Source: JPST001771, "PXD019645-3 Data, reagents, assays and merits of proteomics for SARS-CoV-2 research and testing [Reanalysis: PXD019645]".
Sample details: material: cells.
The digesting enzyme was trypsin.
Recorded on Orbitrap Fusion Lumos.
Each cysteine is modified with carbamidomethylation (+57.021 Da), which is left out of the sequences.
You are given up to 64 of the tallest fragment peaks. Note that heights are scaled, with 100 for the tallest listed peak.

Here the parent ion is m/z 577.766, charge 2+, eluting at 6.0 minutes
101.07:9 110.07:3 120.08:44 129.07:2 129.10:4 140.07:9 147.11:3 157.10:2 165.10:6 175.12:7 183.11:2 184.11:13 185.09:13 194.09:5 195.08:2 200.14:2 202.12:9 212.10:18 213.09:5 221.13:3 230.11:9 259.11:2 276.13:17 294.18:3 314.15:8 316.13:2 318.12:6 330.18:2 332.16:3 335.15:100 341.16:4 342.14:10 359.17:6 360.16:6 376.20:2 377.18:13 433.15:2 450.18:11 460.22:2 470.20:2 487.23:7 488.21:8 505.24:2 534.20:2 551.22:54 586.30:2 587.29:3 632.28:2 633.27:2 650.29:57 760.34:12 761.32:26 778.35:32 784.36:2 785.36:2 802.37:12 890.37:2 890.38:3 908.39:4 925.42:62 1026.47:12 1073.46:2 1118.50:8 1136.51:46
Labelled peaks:
a(1) 101.07
immonium F 120.08
y(1) 175.12
a(2) 202.12
b(2)-H2O 212.10
b(2)-NH3 213.09
b(2) 230.11
internal FQ 276.13
y(2)-NH3 318.12
y(2) 335.15
b(3)-H2O 359.17
b(3)-NH3 360.16
b(3) 377.18
y(3)-NH3 433.15
y(3) 450.18
b(4)-H2O 487.23
b(4)-NH3 488.21
b(4) 505.24
y(4)-NH3 534.20
y(4) 551.22
b(5)-H2O 586.30
b(5)-NH3 587.29
y(5)-H2O 632.28
y(5)-NH3 633.27
y(5) 650.29
y(6)-H2O 760.34
y(6)-NH3 761.32
y(6) 778.35
b(7)-H2O 802.37
y(7)-NH3 908.39
y(7) 925.42
y(8) 1026.47
Ranking: {"QTFQVTDCR": "99%"}
Modified residues: only the fixed ones; Formula: C47H75N15O17S; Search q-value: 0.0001; Residues the ladder does not order: none